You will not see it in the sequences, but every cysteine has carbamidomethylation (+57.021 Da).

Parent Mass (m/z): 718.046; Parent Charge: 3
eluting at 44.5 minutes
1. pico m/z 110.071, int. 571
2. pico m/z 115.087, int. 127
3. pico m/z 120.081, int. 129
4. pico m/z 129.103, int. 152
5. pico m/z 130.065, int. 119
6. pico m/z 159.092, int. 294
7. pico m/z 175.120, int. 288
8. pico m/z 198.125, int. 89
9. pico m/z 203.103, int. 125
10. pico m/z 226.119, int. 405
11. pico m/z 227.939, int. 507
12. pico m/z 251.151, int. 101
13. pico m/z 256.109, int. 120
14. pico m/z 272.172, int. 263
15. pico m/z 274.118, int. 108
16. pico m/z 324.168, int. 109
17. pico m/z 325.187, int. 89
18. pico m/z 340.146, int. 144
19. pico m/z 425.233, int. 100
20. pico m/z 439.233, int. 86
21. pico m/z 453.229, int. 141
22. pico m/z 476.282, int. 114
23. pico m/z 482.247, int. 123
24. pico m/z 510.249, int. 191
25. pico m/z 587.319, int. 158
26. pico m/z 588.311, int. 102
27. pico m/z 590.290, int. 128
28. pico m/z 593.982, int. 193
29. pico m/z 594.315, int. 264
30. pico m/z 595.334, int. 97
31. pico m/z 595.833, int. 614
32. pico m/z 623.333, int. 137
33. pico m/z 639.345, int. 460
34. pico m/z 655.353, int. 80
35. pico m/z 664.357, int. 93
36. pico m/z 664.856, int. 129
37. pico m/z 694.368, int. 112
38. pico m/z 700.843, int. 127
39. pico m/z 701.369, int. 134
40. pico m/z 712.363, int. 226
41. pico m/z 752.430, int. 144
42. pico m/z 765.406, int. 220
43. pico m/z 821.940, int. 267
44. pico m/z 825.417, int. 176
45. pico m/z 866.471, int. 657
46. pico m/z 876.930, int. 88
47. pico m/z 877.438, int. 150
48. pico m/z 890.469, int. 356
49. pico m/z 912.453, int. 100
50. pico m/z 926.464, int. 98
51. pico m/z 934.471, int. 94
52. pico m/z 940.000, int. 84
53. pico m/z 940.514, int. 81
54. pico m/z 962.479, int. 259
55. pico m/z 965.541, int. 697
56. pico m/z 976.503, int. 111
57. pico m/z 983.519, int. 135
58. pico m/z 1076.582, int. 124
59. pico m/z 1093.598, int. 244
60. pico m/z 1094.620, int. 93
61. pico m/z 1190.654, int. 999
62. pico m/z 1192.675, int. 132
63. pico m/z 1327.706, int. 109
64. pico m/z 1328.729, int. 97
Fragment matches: imm(H) = 110.07; imm(W) = 159.09; y1 = 175.12; internal-PQ-CO = 198.13; internal-PQ = 226.12; internal-HI = 251.15; b2-H2O = 256.11; b2 = 274.12; internal-SVH = 324.17; internal-PQV = 325.19; internal-AMH = 340.15; y7-NH3(2+) = 425.23; internal-PQVN = 439.23; internal-HIAM = 453.23; y4 = 476.28; b4 = 510.25; y10-NH3(2+) = 587.32; y15(3+) = 593.98; y15(3+)+i = 594.32; a5 = 595.33; y10(2+) = 595.83; b5 = 623.33; y5 = 639.35; y11-H2O(2+) = 655.35; y11(2+) = 664.36; y11(2+)+i = 664.86; b6 = 694.37; b12(2+) = 700.84; p-NH3(3+) = 712.36; y6 = 752.43; y13(2+) = 765.41; y14(2+) = 821.94; b7 = 825.42; y7 = 866.47; y15(2+) = 890.47; y16(2+) = 940.00; y8 = 965.54; y17(2+) = 983.52; y9-NH3 = 1076.58; y9 = 1093.60; y10 = 1190.65; y11 = 1327.71
Best hit: WSVHIAMHPQVNIYSLTR
Certainty: very strong
Monoisotopic mass: 2151.1048 Da
Backbone bonds with an ion: 15 of 17
Observed mass: 2151.116 Da
Order not fixed by the main ion series: S15-T17

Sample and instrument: Species in the dataset: Mus musculus and Heterocephalus glaber. The sample: extract: in-gel tryptic digest. enzyme=trypsin. The fragmentation method was HCD, and the measurements were made on Orbitrap Exploris 480.